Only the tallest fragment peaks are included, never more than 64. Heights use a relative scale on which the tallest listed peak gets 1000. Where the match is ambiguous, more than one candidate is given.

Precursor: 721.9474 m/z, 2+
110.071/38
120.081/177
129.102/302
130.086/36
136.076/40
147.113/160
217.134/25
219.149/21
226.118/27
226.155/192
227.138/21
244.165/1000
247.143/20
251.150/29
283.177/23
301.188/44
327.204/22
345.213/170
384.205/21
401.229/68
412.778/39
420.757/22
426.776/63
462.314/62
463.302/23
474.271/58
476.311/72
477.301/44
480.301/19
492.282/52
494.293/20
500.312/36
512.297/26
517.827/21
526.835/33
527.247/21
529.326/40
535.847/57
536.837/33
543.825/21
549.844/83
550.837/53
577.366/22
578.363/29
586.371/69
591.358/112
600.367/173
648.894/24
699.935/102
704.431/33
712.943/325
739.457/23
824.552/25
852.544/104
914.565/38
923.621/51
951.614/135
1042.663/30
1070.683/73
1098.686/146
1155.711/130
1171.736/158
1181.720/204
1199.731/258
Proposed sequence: PFRKPLIVFTPK [firm]
Elemental formula: C72H115N17O14; Mass error: -0.5 ppm; Intensity explained: 79%; Bond coverage: 8 of 11; Specificity: one end was not made by the enzyme
Ion assignments: 244.165 is y2 | 712.943 is p-H2O^2+ | 129.102 is y1-H2O | 1199.731 is b10 | 1181.720 is b10-H2O | 226.155 is y2-H2O | 120.081 is F immonium | 600.367 is b10^2+ | 345.213 is y3 | 147.113 is y1 | 1171.736 is a10 | 1098.686 is b9 | 951.614 is b8 | 852.544 is b7 | 549.844 is b9^2+ | 1070.683 is a9 | 476.311 is b8^2+ | 401.229 is b3 | 426.776 is b7^2+ | 474.271 is y4-H2O | 492.282 is y4 | 923.621 is a8 | 529.326 is b4 | 914.565 is y8 | 130.086 is y1-NH3 | 704.431 is y6 | 1042.663 is y9 | 512.297 is b4-NH3 | 824.552 is a7 | 217.134 is a2 | 648.894 is b11^2+ | 739.457 is b6 | 327.204 is y3-H2O | 227.138 is y2-NH3 | 384.205 is b3-NH3 | 219.149 is int(VF-CO) | 247.143 is int(VF)

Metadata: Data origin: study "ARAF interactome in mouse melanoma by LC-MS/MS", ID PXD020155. Sample: Mus musculus. The protease here was trypsin. The peptide ions were fragmented by HCD; the mass spectrometer was Q Exactive HF-X.